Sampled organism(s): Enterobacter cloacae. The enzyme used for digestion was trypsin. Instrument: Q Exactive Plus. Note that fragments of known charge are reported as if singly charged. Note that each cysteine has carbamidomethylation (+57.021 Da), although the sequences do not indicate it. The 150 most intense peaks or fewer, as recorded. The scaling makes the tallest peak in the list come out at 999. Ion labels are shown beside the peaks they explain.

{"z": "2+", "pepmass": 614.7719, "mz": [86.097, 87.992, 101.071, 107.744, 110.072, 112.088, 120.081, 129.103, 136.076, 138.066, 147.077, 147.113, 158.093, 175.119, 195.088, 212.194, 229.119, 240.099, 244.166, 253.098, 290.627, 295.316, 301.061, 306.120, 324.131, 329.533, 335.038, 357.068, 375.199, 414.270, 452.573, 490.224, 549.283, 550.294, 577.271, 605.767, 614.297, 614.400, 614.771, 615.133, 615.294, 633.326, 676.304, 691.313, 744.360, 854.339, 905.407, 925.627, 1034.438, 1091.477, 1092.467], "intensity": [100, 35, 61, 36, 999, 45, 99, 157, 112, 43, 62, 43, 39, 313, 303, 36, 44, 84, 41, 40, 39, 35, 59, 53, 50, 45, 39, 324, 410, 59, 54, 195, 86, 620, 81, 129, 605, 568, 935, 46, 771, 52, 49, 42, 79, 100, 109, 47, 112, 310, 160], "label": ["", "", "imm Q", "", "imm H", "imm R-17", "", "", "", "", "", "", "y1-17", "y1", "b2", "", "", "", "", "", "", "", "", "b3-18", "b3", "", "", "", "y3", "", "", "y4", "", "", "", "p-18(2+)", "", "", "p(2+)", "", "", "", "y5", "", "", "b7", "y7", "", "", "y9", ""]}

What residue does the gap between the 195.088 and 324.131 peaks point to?
Observed difference: 129.043. Matching residue: glutamate (E). Residue mass: 129.043.

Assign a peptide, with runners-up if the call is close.
HGETQWN[Deamidated]AER (0.99)